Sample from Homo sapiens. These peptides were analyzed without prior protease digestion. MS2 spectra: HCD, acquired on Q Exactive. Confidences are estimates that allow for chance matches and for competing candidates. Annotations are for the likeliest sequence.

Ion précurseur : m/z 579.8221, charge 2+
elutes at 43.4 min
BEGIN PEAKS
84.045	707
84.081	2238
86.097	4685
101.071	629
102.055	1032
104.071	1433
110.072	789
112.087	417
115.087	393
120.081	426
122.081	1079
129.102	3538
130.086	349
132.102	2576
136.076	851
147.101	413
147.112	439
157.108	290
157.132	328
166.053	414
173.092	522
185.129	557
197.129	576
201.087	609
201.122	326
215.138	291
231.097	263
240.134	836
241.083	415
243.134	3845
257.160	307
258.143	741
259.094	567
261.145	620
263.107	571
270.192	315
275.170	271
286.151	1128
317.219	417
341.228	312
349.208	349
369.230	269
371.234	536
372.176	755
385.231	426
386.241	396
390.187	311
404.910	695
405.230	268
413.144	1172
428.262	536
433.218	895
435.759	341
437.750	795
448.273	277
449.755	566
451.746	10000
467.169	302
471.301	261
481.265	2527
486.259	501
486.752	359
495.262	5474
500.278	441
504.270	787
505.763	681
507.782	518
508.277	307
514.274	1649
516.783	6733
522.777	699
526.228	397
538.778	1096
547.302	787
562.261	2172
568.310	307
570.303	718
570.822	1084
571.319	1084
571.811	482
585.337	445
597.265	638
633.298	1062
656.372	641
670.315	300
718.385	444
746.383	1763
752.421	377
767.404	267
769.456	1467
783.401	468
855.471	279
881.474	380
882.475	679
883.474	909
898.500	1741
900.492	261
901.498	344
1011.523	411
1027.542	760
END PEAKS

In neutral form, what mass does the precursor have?
1157.630 Da. Working: subtract the proton mass 1.00728 from the m/z, then multiply by 2.

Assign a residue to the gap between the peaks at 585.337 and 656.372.
The match is alanine (A): gap 71.035, residue mass 71.037.

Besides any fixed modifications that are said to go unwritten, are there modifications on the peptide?
No modification to report.

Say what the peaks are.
[(132.102, "y1"), (261.145, "y2"), (390.187, "y3"), (901.498, "y8"), (258.143, "b2"), (386.241, "b3"), (585.337, "b5"), (656.372, "b6"), (769.456, "b7"), (385.231, "b7²⁺"), (898.500, "b8"), (449.755, "b8²⁺"), (1027.542, "b9"), (514.274, "b9²⁺"), (243.134, "y2-H2O"), (372.176, "y3-H2O"), (240.134, "b2-H2O"), (568.310, "b5-NH3"), (881.474, "b8-NH3"), (505.763, "b9-NH3²⁺"), (570.822, "precursor-H2O²⁺"), (84.045, "imm(E-H2O)"), (84.081, "imm(K-NH3)"), (86.097, "imm(L/I)"), (101.071, "imm(Q)"), (102.055, "imm(E)"), (571.319, "precursor-H2O²⁺ 13C")]

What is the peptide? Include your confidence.
KEKAQALEEL (high)